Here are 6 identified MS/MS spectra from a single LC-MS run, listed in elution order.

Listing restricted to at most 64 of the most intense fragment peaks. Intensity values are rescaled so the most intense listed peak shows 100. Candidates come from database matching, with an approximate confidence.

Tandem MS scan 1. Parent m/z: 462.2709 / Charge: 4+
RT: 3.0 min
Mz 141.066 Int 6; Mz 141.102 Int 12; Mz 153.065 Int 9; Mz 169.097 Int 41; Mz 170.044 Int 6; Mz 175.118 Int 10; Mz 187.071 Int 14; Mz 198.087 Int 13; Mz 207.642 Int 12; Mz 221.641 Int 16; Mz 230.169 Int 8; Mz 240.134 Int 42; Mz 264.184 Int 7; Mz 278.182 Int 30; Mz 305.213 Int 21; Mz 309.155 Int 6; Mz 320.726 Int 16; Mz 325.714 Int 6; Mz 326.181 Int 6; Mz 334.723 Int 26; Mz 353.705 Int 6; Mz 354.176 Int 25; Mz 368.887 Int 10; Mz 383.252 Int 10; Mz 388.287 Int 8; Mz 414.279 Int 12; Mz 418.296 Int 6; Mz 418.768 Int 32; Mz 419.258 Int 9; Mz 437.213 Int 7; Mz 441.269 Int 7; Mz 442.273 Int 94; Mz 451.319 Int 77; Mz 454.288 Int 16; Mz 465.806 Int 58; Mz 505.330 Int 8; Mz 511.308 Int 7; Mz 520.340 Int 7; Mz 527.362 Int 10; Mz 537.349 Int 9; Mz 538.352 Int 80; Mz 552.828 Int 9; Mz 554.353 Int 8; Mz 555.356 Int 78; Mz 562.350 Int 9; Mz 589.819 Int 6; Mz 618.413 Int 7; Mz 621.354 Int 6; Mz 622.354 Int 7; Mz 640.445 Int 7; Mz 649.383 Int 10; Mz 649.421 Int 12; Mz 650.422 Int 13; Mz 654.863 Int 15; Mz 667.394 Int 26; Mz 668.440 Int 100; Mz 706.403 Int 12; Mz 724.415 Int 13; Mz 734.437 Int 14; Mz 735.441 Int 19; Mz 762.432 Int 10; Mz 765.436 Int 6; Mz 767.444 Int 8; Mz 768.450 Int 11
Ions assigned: 451.319 is y1 +K(+304.21), 538.352 is y2 +S, 667.394 is y3 +E, 724.415 is y4 +G, 589.819 is y9++, 442.273 is b1 +(+304.21)-H, 221.641 is b1++, 555.356 is b2 +L, 278.182 is b2++, 668.440 is b3 +I, 334.723 is b3++, 383.252 is b4++ +P, 418.768 is b5++ +A, 454.288 is b6++ +A, 511.308 is b7++ +N, 654.863 is b10++ +TGE, 520.340 is y2-H2O, 649.383 is y3-H2O, 706.403 is y4-H2O, 353.705 is y4-H2O++, 537.349 is b2-H2O, 325.714 is b3-H2O++, 552.828 is b8-H2O++, 414.279 is a1, 527.362 is a2, 640.445 is a3, 141.102 is internal-PA-CO, 169.097 is internal-PA, 187.071 is internal-GE, 240.134 is internal-PAA, 354.176 is internal-PAAN, 305.213 is whole tag
Putative peptide: (+304.21)-HLIPAANTGESK(+304.21) (near certain)
Modifications: a TMTpro tag on the N-terminus and a TMTpro tag on K12
Elemental formula: C69[13C]14H138N18[15N]4O24
Monoisotopic mass: 1845.0605 Da
Precursor error: -3.3 ppm
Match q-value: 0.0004
Order not fixed by the main ion series: none

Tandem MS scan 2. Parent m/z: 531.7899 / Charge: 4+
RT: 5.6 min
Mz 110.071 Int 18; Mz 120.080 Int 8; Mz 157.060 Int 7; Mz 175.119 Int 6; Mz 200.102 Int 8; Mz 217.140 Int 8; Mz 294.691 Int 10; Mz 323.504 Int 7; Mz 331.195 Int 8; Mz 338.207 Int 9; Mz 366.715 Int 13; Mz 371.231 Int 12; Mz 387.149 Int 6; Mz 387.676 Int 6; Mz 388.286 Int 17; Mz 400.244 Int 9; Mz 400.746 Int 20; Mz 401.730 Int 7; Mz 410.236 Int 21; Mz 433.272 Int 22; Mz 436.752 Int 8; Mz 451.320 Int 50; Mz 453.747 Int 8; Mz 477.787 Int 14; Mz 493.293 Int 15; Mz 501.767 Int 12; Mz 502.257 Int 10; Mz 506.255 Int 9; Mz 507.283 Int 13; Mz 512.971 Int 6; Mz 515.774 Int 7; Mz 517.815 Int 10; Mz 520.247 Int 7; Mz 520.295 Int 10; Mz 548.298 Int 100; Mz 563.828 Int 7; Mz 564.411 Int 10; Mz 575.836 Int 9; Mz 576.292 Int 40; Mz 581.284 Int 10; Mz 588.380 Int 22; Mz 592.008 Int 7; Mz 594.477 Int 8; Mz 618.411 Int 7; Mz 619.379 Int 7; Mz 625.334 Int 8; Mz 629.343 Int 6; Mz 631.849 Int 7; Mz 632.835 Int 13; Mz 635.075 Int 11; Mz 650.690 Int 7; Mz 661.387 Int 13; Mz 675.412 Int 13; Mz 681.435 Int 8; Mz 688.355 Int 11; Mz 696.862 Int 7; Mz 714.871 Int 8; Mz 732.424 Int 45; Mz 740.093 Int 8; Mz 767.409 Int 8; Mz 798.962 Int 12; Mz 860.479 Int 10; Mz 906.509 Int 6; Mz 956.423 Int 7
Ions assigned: 451.320 is y1 +K(+304.21), 588.380 is y2 +H, 294.691 is y2++, 675.412 is y3 +S, 338.207 is y3++, 366.715 is y4++ +G, 410.236 is y5++ +S, 906.509 is y6 +S, 453.747 is y6++, 576.292 is y8++ +MN, 632.835 is y9++ +L, 696.862 is y10++ +Q, 433.272 is b1 +(+304.21)-Q, 548.298 is b2 +D, 661.387 is b3 +L, 732.424 is b4 +A, 860.479 is b5 +Q, 401.730 is y5-NH3++, 501.767 is y7-H2O++, 502.257 is y7-NH3++, 688.355 is y10-NH3++, 520.295 is a2, 200.102 is internal-AQ, 110.071 is imm. H
Putative peptide: (+304.21)-QDLAQLMNSSGSHK(+304.21) (near certain)
Modifications: a TMTpro tag on the N-terminus and a TMTpro tag on K14
Elemental formula: C77[13C]14H152N22[15N]4O29S
Monoisotopic mass: 2123.1290 Da
Precursor error: +0.7 ppm
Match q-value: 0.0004
Order not fixed by the main ion series: M7-N8

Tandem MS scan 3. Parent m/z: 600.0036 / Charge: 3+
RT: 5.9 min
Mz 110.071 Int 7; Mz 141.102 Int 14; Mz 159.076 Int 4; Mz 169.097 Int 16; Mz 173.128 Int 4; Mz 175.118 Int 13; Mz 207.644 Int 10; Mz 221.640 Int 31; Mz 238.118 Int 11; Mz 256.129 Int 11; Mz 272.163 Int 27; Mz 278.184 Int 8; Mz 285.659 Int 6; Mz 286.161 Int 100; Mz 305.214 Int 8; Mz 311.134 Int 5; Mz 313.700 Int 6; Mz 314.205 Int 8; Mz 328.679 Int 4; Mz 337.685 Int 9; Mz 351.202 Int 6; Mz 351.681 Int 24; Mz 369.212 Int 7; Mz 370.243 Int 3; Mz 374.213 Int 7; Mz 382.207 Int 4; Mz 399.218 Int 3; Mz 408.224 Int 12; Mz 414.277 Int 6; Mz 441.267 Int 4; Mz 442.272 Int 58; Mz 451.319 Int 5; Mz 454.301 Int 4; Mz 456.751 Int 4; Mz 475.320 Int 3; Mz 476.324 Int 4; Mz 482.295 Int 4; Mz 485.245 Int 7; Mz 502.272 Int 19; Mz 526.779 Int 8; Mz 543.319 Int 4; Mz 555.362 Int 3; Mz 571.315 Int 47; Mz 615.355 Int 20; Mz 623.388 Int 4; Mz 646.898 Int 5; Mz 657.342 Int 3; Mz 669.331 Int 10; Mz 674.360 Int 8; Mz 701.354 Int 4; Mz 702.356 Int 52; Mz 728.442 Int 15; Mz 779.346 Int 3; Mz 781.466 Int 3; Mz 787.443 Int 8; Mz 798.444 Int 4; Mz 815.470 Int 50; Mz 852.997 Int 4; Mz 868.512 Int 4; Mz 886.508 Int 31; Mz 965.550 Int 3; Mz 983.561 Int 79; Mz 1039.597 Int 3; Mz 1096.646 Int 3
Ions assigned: 175.118 is y1 +R, 374.213 is y3 +AQ, 502.272 is y4 +Q, 615.355 is y5 +I, 728.442 is y6 +L, 815.470 is y7 +S, 886.508 is y8 +A, 983.561 is y9 +P, 1096.646 is y10 +L, 442.272 is b1 +(+304.21)-H, 221.640 is b1++, 571.315 is b2 +E, 286.161 is b2++, 702.356 is b3 +M, 351.681 is b3++, 408.224 is b4++ +L, 456.751 is b5++ +P, 485.245 is y4-NH3, 798.444 is y7-NH3, 965.550 is y9-H2O, 399.218 is b4-H2O++, 526.779 is b7-H2O++, 414.277 is a1, 543.319 is a2, 674.360 is a3, 141.102 is internal-PA-CO, 159.076 is internal-AS, 169.097 is internal-PA, 238.118 is internal-PAS-H2O, 256.129 is internal-PAS, 314.205 is internal-SLI, 369.212 is internal-LPAS, 482.295 is internal-PASLI, 110.071 is imm. H, 305.214 is whole tag
Putative peptide: (+304.21)-HEMLPASLIQAQR (near certain)
Modifications: a TMTpro tag on the N-terminus
Elemental formula: C72[13C]7H133N21[15N]2O22S
Monoisotopic mass: 1796.9892 Da
Precursor error: -0.1 ppm
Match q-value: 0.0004
Order not fixed by the main ion series: A11-Q12

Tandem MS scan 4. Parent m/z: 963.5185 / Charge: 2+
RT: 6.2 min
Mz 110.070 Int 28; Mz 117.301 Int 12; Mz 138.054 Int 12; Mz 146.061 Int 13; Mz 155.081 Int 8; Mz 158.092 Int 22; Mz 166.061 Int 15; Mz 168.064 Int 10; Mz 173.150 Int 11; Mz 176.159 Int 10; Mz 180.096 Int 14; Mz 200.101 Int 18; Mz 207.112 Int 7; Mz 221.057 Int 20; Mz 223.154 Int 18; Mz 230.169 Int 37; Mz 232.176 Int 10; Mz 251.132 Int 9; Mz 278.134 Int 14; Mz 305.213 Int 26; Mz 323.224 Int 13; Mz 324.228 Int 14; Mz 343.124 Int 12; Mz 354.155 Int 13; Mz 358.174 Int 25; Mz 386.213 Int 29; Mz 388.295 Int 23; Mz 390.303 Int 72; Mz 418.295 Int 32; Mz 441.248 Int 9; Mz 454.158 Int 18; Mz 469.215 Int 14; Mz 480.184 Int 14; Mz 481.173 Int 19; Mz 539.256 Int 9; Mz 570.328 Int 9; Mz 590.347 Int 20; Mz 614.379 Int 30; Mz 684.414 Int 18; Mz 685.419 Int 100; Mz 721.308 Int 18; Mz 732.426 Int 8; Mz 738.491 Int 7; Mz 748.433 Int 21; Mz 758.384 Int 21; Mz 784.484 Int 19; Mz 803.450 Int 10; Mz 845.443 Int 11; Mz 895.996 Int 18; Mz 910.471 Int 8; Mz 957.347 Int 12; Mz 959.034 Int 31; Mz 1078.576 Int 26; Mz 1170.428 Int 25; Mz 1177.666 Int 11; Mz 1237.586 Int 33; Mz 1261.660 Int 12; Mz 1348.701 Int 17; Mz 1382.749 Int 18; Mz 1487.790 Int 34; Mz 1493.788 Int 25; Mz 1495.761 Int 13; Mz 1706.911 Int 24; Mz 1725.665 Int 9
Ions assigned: 614.379 is y2 +YK(+304.21), 685.419 is y3 +A, 784.484 is y4 +V, 418.295 is b1 +(+304.21)-I, 590.347 is b3 +GD, 390.303 is a1, 305.213 is whole tag
Putative peptide: (+304.21)-IGDGM(+15.99)NAYVAYK(+304.21) (very likely)
Modifications: a TMTpro tag on the N-terminus, oxidation on M5 and a TMTpro tag on K12
Elemental formula: C74[13C]14H138N16[15N]4O25S
Monoisotopic mass: 1925.0214 Da
Precursor error: +0.6 ppm
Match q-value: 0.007
Order not fixed by the main ion series: G2-D3, G4-Y8, Y11-K12

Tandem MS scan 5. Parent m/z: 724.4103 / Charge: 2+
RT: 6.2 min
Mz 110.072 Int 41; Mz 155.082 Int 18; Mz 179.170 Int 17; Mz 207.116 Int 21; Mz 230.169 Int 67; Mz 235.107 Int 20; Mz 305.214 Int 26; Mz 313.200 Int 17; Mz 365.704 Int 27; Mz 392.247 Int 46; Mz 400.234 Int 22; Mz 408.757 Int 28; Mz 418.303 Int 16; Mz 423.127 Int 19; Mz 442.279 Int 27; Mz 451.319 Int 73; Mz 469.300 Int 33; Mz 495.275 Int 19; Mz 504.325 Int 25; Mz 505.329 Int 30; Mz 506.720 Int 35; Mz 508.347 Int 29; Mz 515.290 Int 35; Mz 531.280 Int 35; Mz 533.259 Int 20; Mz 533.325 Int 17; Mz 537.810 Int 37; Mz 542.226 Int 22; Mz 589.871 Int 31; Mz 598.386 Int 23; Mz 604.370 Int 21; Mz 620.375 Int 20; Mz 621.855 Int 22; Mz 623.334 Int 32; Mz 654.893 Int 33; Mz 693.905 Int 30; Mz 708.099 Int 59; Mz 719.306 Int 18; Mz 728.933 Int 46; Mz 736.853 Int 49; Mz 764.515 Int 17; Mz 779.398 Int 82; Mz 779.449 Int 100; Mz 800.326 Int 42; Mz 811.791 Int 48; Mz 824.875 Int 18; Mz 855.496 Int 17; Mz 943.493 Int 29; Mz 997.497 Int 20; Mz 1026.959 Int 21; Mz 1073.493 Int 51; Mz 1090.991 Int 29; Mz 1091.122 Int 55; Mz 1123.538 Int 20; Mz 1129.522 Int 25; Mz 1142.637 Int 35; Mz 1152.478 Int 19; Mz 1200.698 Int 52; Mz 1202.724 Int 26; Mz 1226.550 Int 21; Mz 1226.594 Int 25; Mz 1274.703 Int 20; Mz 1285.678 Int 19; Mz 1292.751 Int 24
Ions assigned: 451.319 is y1 +K(+304.21), 943.493 is y5, 392.247 is b1 +(+304.21)-S, 505.329 is b2 +L, 997.497 is b6, 305.214 is whole tag
Putative peptide: (+304.21)-SLMETMK(+304.21) (very likely)
Modifications: a TMTpro tag on the N-terminus and a TMTpro tag on K7
Elemental formula: C50[13C]14H112N10[15N]4O18S2
Monoisotopic mass: 1446.8072 Da
Precursor error: -0.8 ppm
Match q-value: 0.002
Order not fixed by the main ion series: M3-M6

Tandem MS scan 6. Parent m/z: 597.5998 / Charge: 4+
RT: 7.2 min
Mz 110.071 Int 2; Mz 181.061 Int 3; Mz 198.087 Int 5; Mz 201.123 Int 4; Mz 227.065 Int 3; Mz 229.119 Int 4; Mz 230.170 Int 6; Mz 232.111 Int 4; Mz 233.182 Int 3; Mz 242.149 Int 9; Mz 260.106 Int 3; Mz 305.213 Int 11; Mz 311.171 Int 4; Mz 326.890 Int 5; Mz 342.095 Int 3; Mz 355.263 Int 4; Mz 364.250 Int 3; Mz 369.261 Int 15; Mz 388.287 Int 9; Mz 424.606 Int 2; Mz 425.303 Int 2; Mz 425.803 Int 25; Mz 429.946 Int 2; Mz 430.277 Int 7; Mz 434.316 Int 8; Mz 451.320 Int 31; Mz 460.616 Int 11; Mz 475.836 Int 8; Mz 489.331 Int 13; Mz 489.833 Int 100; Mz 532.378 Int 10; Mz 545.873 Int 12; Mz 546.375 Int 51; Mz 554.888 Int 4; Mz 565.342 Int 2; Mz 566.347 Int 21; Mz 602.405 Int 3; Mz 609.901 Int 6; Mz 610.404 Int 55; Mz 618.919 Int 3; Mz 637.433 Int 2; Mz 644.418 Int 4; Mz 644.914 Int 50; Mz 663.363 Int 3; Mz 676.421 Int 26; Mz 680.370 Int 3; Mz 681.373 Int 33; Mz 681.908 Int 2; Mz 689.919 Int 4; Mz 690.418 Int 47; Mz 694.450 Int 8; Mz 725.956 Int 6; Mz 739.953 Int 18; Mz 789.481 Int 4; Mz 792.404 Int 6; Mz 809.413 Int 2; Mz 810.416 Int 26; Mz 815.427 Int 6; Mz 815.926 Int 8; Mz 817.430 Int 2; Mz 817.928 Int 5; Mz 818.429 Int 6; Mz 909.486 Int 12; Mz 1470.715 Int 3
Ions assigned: 451.320 is y1 +K(+304.21), 566.347 is y2 +D, 681.373 is y3 +D, 810.416 is y4 +E, 909.486 is y5 +V, 369.261 is b1++ +(+304.21)-K(+304.21), 425.803 is b2++ +L, 489.833 is b3++ +Q, 546.375 is b4++ +I, 610.404 is b5++ +Q, 690.418 is b6++ +C(+57.02), 739.953 is b7++ +V, 789.481 is b8++ +V, 663.363 is y3-H2O, 792.404 is y4-H2O, 817.430 is y11-NH3++, 681.908 is b6-NH3++, 201.123 is internal-VE-CO, 229.119 is internal-VE, 232.111 is internal-C(+57.02)V-CO, 242.149 is internal-LQ, 260.106 is internal-C(+57.02)V, 305.213 is whole tag, 817.928 is y11-NH3++ isotope, 818.429 is y11-NH3++ 2nd isotope
Putative peptide: (+304.21)-K(+304.21)LQIQC(+57.02)VVEDDK(+304.21) (near certain)
Modifications: a TMTpro tag on the N-terminus, a TMTpro tag on K1, carbamidomethylation on C6 and a TMTpro tag on K12
Elemental formula: C86[13C]21H182N20[15N]6O31S
Monoisotopic mass: 2386.3712 Da
Precursor error: -0.4 ppm
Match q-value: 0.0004
Order not fixed by the main ion series: none

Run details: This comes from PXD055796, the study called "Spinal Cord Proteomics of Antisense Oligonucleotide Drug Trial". This one is from Homo sapiens. Sample details: run type: fraction series; material: spinal cord tissue; extract: high-pH reversed-phase peptide fraction; fraction: 05. The peptides result from digestion with trypsin. Acquisition: HCD on Orbitrap Astral.